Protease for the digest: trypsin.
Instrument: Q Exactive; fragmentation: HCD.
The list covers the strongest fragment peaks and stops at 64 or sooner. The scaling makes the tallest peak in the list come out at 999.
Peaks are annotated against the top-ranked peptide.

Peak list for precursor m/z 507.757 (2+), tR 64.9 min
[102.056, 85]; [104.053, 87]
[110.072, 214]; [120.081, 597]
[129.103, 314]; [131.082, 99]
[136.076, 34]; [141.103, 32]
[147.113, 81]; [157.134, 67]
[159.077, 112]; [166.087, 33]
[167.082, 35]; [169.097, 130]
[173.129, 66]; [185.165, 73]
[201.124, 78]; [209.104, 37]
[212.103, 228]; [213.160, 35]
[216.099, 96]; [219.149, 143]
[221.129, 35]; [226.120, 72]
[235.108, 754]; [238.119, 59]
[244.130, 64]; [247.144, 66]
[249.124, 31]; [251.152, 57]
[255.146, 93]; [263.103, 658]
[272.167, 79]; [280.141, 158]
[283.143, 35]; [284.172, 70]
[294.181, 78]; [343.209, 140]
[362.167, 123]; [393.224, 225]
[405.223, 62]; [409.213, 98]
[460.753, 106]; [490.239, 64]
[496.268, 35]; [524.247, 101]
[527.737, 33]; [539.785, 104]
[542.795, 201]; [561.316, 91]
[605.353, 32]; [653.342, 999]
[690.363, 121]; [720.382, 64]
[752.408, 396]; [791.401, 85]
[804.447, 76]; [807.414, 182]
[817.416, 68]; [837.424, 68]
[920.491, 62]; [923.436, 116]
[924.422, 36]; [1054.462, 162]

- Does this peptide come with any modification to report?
  The answer is no.

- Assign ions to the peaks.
  y3+	343.209
y5+	653.342
y6+	752.408
b2+	263.103
b3+	362.167
y2-NH3+	255.146
a2+	235.108
internal AP-CO	141.103
internal AP	169.097
internal FV-CO	219.149
internal FV	247.144
Imm-F	120.081
Imm-Y	136.076

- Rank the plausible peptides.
  DFVFYAPR
Reliability: high